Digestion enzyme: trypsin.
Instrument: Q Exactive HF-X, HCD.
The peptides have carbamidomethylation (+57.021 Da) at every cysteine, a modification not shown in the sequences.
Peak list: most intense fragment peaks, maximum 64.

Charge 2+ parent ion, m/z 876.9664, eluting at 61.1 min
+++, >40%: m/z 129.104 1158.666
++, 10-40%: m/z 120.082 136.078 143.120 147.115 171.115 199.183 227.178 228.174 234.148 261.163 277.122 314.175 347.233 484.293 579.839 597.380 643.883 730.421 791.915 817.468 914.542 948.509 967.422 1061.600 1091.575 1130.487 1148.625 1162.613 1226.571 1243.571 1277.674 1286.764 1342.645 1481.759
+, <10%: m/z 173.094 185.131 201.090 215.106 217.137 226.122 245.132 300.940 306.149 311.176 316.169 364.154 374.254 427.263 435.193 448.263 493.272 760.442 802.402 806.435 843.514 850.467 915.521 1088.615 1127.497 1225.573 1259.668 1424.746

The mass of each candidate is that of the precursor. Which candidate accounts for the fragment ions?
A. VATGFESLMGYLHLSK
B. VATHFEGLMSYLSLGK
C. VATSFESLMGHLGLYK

Candidate A: VATGFESLMGYLHLSK. Per candidate, the matched b and y ions number 15 for A, 4 for B and 5 for C.

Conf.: 99%
Fragment matches:
y1: 147.115
y2: 234.148
y3: 347.233
y4: 484.293
y5: 597.380
y6: 760.442
y7: 817.468
y8: 948.509
y9: 1061.600
y10: 1148.625
y11: 1277.674
y12: 1424.746
y13: 1481.759
y14²⁺: 791.915
b2: 171.115
y1-H2O: 129.104
y11-H2O: 1259.668
b4-H2O: 311.176
a2: 143.120
int. TGF: 306.149
int. FES: 364.154
int. TGFE: 435.193
imm(F): 120.082
imm(Y): 136.078
Another precursor seems to contribute: VSGLDHGADDYIVKPFAIEELLAR [z=3] - y6 730.421, y8 914.542, b10 967.422, b11 1130.487, y10 1158.666, b12 1243.571, y11 1286.764, b13 1342.645